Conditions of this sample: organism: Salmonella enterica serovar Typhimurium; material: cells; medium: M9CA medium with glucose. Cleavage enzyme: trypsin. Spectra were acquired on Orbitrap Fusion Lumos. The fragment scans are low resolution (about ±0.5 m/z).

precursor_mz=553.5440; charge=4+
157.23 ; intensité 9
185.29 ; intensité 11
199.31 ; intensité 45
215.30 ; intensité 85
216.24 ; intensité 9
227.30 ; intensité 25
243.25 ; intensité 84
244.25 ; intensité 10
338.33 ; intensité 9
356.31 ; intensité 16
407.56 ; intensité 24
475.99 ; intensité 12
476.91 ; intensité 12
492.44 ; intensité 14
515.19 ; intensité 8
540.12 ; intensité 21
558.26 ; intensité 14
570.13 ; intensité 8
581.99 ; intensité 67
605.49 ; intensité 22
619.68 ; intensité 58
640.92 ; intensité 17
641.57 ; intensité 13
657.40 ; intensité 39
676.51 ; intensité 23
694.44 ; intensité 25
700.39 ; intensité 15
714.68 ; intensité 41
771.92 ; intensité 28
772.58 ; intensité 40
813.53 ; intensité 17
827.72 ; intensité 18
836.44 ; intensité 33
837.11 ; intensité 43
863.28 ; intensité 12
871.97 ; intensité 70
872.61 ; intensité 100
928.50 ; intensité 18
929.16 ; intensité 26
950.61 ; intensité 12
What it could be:
#1 IELLAEDFSDKHHALFLGR: confident
Modified residues: none
Elemental formula: C101H155N27O29
Error: -0.7 ppm
Bond coverage: 13 of 18
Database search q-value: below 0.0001
Peak assignments:
mz,ion
157.23,y1-H2O
215.30,a2
243.25,b2
338.33,b3-H2O
356.31,b3
407.56,y7²⁺
475.99,y8²⁺
476.91,y12³⁺
492.44,y4
515.19,y13³⁺
540.12,y9²⁺
558.26,y14³⁺ or b10-H2O²⁺
581.99,y15³⁺
605.49,y5
619.68,y16³⁺
640.92,y11²⁺
657.40,y17³⁺
676.51,y6
714.68,y12²⁺
771.92,y13²⁺
813.53,y7
827.72,y14-H2O²⁺
836.44,y14²⁺
871.97,y15²⁺
928.50,y16²⁺
950.61,y8